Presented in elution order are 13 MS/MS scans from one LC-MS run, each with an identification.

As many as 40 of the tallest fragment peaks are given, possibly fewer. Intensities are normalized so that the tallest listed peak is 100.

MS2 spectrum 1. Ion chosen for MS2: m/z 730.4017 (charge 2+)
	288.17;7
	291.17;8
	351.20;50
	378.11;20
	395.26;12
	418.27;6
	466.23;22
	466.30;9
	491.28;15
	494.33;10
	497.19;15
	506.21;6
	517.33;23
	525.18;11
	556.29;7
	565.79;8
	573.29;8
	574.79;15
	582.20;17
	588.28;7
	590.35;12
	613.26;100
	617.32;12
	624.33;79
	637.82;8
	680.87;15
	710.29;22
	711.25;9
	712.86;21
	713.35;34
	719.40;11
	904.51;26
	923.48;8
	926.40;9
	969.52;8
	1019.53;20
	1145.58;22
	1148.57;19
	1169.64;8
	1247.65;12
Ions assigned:
y3+ +GSK: 291.17
y5+ +SI: 491.28
y6+ +V: 590.35
y7+ +E: 719.40
y9+ +GK: 904.51
y10+ +D: 1019.53
y11+ +E: 1148.57
y11++: 574.79
y12+ +V: 1247.65
y12++: 624.33
y13++ +L: 680.87
b5+: 556.29
b9+: 969.52
b11+ +SI: 1169.64
y11-H2O++: 565.79
Peptide call: VLVEDGKEVSIGSK
ID confidence: 0.99
Other candidates: none
Mass error: -2.8 ppm; Order not shown by the fragments: G6-K7, S10-I11, G12-K14

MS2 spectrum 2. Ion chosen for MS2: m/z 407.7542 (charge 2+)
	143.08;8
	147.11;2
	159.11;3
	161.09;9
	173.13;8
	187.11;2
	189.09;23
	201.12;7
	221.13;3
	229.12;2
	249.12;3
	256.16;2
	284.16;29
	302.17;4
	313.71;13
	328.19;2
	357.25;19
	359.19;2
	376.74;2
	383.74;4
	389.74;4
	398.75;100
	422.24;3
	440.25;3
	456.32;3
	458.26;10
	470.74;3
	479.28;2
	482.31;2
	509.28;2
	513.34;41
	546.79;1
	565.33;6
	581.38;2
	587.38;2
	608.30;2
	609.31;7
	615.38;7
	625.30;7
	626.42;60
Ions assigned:
y1+ +K: 147.11
y3+ +PL: 357.25
y4+ +V: 456.32
y5+ +G: 513.34
y6+ +I: 626.42
y6++: 313.71
b2+ +ST: 189.09
b3+ +I: 302.17
b4+ +G: 359.19
b5+ +V: 458.26
b3-H2O+: 284.16
b5-H2O+: 440.25
a2+: 161.09
p-H2O++: 398.75
Peptide call: STIGVPLK
ID confidence: 0.99
Other candidates: none
Mass error: -2.6 ppm; Order not shown by the fragments: S1-T2, P6-L7

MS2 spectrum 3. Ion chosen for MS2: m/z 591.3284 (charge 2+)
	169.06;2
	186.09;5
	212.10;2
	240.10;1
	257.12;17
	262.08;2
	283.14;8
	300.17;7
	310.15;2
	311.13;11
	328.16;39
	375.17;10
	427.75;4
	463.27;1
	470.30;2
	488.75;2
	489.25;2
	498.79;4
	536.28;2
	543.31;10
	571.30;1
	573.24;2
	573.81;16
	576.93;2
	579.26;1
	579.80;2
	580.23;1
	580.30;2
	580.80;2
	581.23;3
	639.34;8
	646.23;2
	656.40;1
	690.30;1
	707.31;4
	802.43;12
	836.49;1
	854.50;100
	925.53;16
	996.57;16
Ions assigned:
y5+: 543.31
y6+ +L: 656.40
y8+ +PT: 854.50
y8++: 427.75
y9+ +A: 925.53
y9++: 463.27
y10+ +A: 996.57
y10++: 498.79
b2+ +GQ: 186.09
b3+ +A: 257.12
b4+ +A: 328.16
b7+ +PTL: 639.34
y8-H2O+: 836.49
b2-NH3+: 169.06
b3-NH3+: 240.10
b4-H2O+: 310.15
b4-NH3+: 311.13
a4+: 300.17
Peptide call: GQAAPTLPLGEK
ID confidence: 0.90
Other candidates: none
Mass error: -2.5 ppm; Order not shown by the fragments: G1-Q2, P5-T6, P8-K12

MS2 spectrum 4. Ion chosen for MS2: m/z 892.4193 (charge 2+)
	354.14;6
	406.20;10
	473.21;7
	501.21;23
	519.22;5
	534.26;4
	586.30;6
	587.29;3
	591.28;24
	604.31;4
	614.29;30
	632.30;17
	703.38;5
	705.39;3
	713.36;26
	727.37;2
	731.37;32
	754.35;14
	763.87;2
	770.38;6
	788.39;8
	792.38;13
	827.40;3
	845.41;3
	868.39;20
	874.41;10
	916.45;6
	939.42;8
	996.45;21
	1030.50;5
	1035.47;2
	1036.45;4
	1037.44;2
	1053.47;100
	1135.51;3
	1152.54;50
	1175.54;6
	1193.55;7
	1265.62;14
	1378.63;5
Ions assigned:
y4+: 406.20
y5+ +Q: 534.26
y6+ +G: 591.28
y7+ +Y: 754.35
y8+ +N: 868.39
y9+ +A: 939.42
y10+ +G: 996.45
y11+ +G: 1053.47
y12+ +V: 1152.54
y13+ +I: 1265.62
y16++ +GGF: 763.87
y17++ +G: 792.38
b6+: 519.22
b7+ +I: 632.30
b8+ +V: 731.37
b9+ +G: 788.39
b10+ +G: 845.41
b11+ +A: 916.45
b12+ +N: 1030.50
b13+ +Y: 1193.55
b15+ +GQ: 1378.63
y11-H2O+: 1035.47
y12-NH3+: 1135.51
b5-H2O+: 354.14
b6-H2O+: 501.21
b7-H2O+: 614.29
b8-H2O+: 713.36
b9-H2O+: 770.38
b10-H2O+: 827.40
b13-H2O+: 1175.54
a7+: 604.31
a8+: 703.38
Peptide call: EAGGGFIVGGANYGQGSSR
ID confidence: 0.99
Other candidates: none
Mass error: -2.5 ppm; Order not shown by the fragments: E1-A2, G4-F6, G16-R19

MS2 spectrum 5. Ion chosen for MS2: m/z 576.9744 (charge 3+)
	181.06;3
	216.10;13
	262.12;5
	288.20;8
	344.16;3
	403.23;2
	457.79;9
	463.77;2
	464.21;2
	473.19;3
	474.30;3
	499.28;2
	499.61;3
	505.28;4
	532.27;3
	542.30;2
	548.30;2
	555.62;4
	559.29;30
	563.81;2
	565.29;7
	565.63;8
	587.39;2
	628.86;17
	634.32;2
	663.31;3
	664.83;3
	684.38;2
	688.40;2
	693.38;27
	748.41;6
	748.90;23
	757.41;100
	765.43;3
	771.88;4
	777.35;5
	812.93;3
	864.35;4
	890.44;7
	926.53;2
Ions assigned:
y9++: 457.79
y12++ +LND: 628.86
y13++ +E: 693.38
y14++ +Q: 757.41
y14+++: 505.28
b2+ +SQ: 216.10
b3+ +Q: 344.16
b4+ +E: 473.19
y11-NH3++: 563.81
y13-H2O++: 684.38
y14-H2O++: 748.41
y14-NH3++: 748.90
y15-NH3++: 812.93
Peptide call: SQQELNDGVKELLGAK
ID confidence: 0.90
Other candidates: none
Mass error: -2.3 ppm; Order not shown by the fragments: S1-Q2, L5-D7, G8-K16

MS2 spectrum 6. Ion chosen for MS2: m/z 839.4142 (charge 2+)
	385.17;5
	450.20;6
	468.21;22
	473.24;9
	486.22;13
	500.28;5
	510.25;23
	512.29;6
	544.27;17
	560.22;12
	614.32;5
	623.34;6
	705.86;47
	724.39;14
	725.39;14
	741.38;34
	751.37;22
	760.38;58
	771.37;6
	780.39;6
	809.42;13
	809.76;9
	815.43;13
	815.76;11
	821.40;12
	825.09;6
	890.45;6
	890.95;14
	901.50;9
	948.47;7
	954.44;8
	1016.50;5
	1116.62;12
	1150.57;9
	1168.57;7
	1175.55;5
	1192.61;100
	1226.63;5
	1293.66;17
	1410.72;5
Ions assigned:
y4+: 510.25
y5+ +I: 623.34
y6+ +T: 724.39
y10+: 1192.61
y11+ +T: 1293.66
y13++ +PE: 760.38
b4+: 385.17
b5+ +T: 486.22
b9+: 954.44
b11+ +TI: 1168.57
y13-H2O++: 751.37
b5-H2O+: 468.21
b11-H2O+: 1150.57
Peptide call: TGPETPEEITISFEK
ID confidence: 0.90
Other candidates: none
Mass error: -0.4 ppm; Order not shown by the fragments: T1-G2, P3-E4, P6-I9, S12-K15

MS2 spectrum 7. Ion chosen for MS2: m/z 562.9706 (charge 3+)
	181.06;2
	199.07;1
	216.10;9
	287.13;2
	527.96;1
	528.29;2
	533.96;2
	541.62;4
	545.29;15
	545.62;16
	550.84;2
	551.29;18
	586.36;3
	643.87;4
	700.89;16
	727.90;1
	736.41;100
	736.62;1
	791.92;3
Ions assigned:
y10++: 550.84
y11++ +A: 586.36
y12++ +D: 643.87
y13++ +N: 700.89
y14++ +A: 736.41
y15+++ +Q: 533.96
b2+ +SQ: 216.10
b3+ +A: 287.13
y14-NH3++: 727.90
y15-NH3++: 791.92
b2-NH3+: 199.07
Peptide call: SQANDALNAALETIKK
ID confidence: 0.90
Other candidates: none
Mass error: -2.9 ppm; Order not shown by the fragments: L7-K16

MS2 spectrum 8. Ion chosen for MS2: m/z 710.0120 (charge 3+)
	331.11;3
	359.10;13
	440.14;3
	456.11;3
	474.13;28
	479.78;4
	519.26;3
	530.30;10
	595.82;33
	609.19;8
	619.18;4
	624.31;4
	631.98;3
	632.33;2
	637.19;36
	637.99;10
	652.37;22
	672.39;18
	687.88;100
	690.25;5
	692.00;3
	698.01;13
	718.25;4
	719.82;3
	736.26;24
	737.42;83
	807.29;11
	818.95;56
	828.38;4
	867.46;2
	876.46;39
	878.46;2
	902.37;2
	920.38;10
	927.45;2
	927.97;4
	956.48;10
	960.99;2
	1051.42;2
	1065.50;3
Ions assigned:
y6+: 672.39
y9++ +ASK: 479.78
y10++ +T: 530.30
y11++ +M: 595.82
y12++ +I: 652.37
y13++ +A: 687.88
y14++ +V: 737.42
y15++ +Y: 818.95
y16++ +D: 876.46
y17++ +C: 927.97
y18++ +G: 956.48
y18+++: 637.99
y16-H2O++: 867.46
b4-H2O+: 359.10
b5-H2O+: 474.13
b6-H2O+: 637.19
b7-H2O+: 736.26
b8-H2O+: 807.29
b9-H2O+: 920.38
b10-H2O+: 1051.42
b14-H2O++: 719.82
Peptide call: ESGCDYVAIMTASKPSLVEK
ID confidence: 0.99
Other candidates: none
Mass error: -4.0 ppm; Order not shown by the fragments: E1-S2, A12-K14, P15-K20

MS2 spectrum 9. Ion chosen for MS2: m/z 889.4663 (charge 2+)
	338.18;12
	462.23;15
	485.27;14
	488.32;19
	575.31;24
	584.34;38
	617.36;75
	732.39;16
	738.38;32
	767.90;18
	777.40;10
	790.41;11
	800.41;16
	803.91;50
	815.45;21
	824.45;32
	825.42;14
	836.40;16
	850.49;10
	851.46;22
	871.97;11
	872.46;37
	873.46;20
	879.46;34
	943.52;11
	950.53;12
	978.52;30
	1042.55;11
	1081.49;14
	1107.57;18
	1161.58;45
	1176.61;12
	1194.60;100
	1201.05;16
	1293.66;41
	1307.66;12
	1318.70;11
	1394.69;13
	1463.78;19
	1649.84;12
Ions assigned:
y4+: 488.32
y5+ +E: 617.36
y6+ +D: 732.39
y7+ +F: 879.46
y8+ +V: 978.52
y9+ +E: 1107.57
y10+ +S: 1194.60
y11+ +V: 1293.66
y13+ +GL: 1463.78
y15+ +GE: 1649.84
y15++: 825.42
b5+: 485.27
b6+ +V: 584.34
b8+ +SE: 800.41
b11+ +VFD: 1161.58
Peptide call: KGEGLVSEVFDETVLR
ID confidence: 0.99
Other candidates: none
Mass error: -4.3 ppm; Order not shown by the fragments: G2-E3, G4-L5, T13-R16

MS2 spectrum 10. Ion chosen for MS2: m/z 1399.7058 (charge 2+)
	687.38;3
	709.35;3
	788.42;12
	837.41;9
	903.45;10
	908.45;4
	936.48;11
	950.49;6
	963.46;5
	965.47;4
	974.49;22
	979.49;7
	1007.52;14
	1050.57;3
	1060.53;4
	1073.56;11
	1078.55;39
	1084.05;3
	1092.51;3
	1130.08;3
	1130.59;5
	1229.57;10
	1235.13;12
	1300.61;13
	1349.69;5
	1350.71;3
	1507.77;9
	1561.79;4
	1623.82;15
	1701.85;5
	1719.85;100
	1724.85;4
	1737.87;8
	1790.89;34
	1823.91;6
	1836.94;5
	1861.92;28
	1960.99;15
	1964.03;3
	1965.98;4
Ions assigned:
y9+: 963.46
y10+ +E: 1092.51
y11+ +H: 1229.57
y12+ +A: 1300.61
y15+ +PLL: 1623.82
y16+ +N: 1737.87
y17+ +V: 1836.94
y18+ +E: 1965.98
y23++: 1235.13
y16-H2O+: 1719.85
y18-H2O++: 974.49
b20-NH3++: 1060.53
Peptide call: TLDGFVSIEVNPLLAHETEASISEAR
ID confidence: 0.90
Other candidates: none
Mass error: -5.8 ppm; Order not shown by the fragments: T1-D3, G4-I8, P12-L14, T18-R26
Probable co-eluting peptide: FEYVQGIVAAPDGTLYVADTGNDLIR (2+), giving y6+ 687.38, y7+ 788.42, b7+ 837.41, y8+ 903.45, b8+ 936.48, b9+ 1007.52, y10+ 1073.56, b10+ 1078.55, y14+ 1507.77, b15+ 1561.79, b16+ 1724.85, y17+ 1790.89, b17+ 1823.91, y18+ 1861.92, y19+ 1960.99

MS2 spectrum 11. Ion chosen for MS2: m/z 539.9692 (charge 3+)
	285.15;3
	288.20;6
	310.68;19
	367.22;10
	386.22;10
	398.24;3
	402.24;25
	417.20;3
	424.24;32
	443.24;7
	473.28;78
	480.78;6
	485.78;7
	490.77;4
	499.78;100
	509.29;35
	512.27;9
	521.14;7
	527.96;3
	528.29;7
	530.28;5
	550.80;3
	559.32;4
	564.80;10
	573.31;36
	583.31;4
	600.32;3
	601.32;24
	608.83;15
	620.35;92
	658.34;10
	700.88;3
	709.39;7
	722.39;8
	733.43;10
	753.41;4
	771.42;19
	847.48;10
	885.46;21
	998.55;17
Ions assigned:
y2+ +IR: 288.20
y3+ +N: 402.24
y4+ +A: 473.28
y5+ +F: 620.35
y5++: 310.68
y6+ +L: 733.43
y6++: 367.22
y7+ +N: 847.48
y7++: 424.24
y8++ +I: 480.78
y9++ +G: 509.29
y13++: 709.39
b4+: 417.20
b5+ +L: 530.28
b6+ +A: 601.32
b7+ +G: 658.34
b8+ +I: 771.42
b9+ +N: 885.46
b10+ +L: 998.55
y13-NH3++: 700.88
b5-H2O+: 512.27
b6-H2O+: 583.31
b8-H2O+: 753.41
internal GIN: 285.15
internal GINL: 398.24
Peptide call: LSDTLAGINLFANIR
ID confidence: 0.99
Other candidates: none
Mass error: -1.8 ppm; Order not shown by the fragments: L1-S2, D3-T4, I14-R15

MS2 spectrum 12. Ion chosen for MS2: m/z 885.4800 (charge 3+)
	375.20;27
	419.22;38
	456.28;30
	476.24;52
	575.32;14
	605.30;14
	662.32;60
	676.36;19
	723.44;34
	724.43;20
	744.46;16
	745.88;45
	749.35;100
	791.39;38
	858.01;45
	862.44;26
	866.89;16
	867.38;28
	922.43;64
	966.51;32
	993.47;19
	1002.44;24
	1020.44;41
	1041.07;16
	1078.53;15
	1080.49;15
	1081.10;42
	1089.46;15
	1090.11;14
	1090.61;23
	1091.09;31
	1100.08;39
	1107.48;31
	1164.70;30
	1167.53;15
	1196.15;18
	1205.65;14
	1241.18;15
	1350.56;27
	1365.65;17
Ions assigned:
y3+ +EAR: 375.20
y4+ +T: 476.24
y5+ +V: 575.32
y6+ +T: 676.36
y7+ +D: 791.39
y8+ +M: 922.43
y9+ +A: 993.47
y10+ +S: 1080.49
y11+ +S: 1167.53
y14++ +PII: 745.88
y18++: 966.51
y21++ +PGI: 1100.08
b4+: 456.28
b7+ +PGI: 723.44
b11+: 1164.70
y21-H2O++: 1091.09
Peptide call: IQLTPGITLNIPIISSAMDTVTEAR
ID confidence: 0.99
Other candidates: none
Mass error: -6.7 ppm; Order not shown by the fragments: I1-T4, P5-I7, T8-I11, P12-I14, E23-R25

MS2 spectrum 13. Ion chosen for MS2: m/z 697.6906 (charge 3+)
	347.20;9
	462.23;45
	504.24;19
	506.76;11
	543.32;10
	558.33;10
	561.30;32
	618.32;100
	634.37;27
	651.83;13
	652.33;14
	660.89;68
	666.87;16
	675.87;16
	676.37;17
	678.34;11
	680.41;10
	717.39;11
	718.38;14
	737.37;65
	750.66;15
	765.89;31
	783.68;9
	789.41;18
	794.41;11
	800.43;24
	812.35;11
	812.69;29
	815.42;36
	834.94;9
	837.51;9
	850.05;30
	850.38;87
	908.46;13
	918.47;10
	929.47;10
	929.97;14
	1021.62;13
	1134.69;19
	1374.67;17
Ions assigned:
y3+ +ATR: 347.20
y4+ +D: 462.23
y5+ +V: 561.30
y6+ +G: 618.32
y7+ +V: 717.39
y12++: 651.83
y15++ +TLA: 794.41
b5+: 504.24
b7+ +TL: 718.38
b8+ +A: 789.41
b13+: 1374.67
y13-H2O++: 678.34
y16-H2O++: 834.94
Peptide call: AGEFVTLAEVLDEVGVDATR
ID confidence: 0.90
Other candidates: none
Mass error: -1.5 ppm; Order not shown by the fragments: A1-V5, T6-L7, E9-E13, A18-R20

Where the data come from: The peptides result from digestion with trypsin. Fragmentation by CID; spectra measured on LTQ Orbitrap Velos.